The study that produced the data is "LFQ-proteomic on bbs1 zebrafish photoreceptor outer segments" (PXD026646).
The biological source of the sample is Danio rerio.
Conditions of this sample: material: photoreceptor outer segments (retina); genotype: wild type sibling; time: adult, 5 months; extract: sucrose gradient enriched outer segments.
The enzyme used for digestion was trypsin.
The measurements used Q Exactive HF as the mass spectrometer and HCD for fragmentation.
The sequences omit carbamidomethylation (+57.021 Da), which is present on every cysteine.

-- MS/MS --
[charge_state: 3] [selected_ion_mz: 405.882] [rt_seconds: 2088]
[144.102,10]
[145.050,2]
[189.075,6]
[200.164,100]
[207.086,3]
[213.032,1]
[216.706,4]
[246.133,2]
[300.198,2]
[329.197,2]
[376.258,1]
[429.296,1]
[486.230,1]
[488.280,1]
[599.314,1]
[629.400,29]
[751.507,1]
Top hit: ERAELEEALR
Conf.: 0.90
Mods: none
Formula: C50H86N16O19
Monoisotopic mass: 1214.6255 Da
Explained intensity: 4%
Protein match: Delta-1-pyrroline-5-carboxylate dehydrogenase, mitochondrial (aldh4a1, Q7SY23)
Residues: 39-48
Measured neutral mass: 1214.624 Da
Peak identities: a3 at 329.197; b4 at 486.230; y4 at 488.280; b5 at 599.314